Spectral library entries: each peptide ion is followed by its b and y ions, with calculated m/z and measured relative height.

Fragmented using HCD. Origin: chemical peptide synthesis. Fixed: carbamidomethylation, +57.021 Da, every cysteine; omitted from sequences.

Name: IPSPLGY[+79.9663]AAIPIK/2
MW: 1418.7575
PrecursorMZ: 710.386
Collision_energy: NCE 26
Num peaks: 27
147.11 9 y1
211.14 16 b2
260.20 1 y2
298.18 19 b3
357.25 67 y3
395.23 4 b4
470.33 4 y4
508.31 6 b5
513.28 3 y9++
541.37 1 y5
561.80 63 y10++
565.33 1 b6
605.32 27 y11++
612.41 3 y6
653.84 100 y12++
808.36 2 b7
855.44 3 y7
879.40 3 b8
912.46 18 y8
950.44 19 b9
1025.54 5 y9
1063.52 40 b10
1122.60 29 y10
1160.58 1 b11
1209.63 24 y11
1273.66 4 b12
1306.68 3 y12

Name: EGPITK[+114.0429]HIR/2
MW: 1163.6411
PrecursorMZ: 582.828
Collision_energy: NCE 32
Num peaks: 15
175.12 22 y1
187.07 16 b2
284.12 6 b3
288.20 18 y2
384.73 13 y5++
425.26 30 y3
441.27 3 y6++
489.80 57 y7++
518.31 30 y8++
667.40 38 y4
768.45 100 y5
877.45 3 b7
881.53 20 y6
978.58 9 y7
990.54 3 b8

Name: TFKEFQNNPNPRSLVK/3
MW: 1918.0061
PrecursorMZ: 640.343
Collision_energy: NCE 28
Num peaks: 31
147.11 41 y1
246.18 11 y2
249.12 24 b2
350.23 4 y6++
377.22 7 b3
391.20 3 b6++
446.30 3 y4
448.22 2 b7++
455.78 39 y8++
505.24 8 b8++
506.26 22 b4
512.80 6 y9++
569.82 12 y10++
633.85 16 y11++
653.33 5 b5
699.45 28 y6
707.38 51 y12++
737.37 2 b12++
771.90 84 y13++
780.88 2 b13++
781.39 9 b6
813.49 6 y7
835.95 100 y14++
837.42 21 b14++
886.96 16 b15++
895.43 7 b7
909.49 6 y15++
910.55 37 y8
1009.47 8 b8
1024.59 4 y9
1138.63 3 y10

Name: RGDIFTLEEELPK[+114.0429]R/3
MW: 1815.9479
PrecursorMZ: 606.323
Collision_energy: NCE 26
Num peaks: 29
175.12 4 y1
257.66 17 y3++
314.20 7 y4++
329.16 1 b3
345.68 6 b6++
378.72 1 y5++
402.22 4 b7++
417.26 2 y2
442.24 6 b4
443.24 4 y6++
466.75 11 b8++
507.76 3 y7++
514.31 100 y3
531.27 9 b9++
564.31 2 y8++
589.31 15 b5
595.79 9 b10++
627.39 27 y4
652.33 1 b11++
690.36 37 b6
756.44 27 y5
803.44 34 b7
885.48 29 y6
932.48 25 b8
1014.52 17 y7
1061.53 11 b9
1127.61 2 y8
1190.57 23 b10
1303.65 5 b11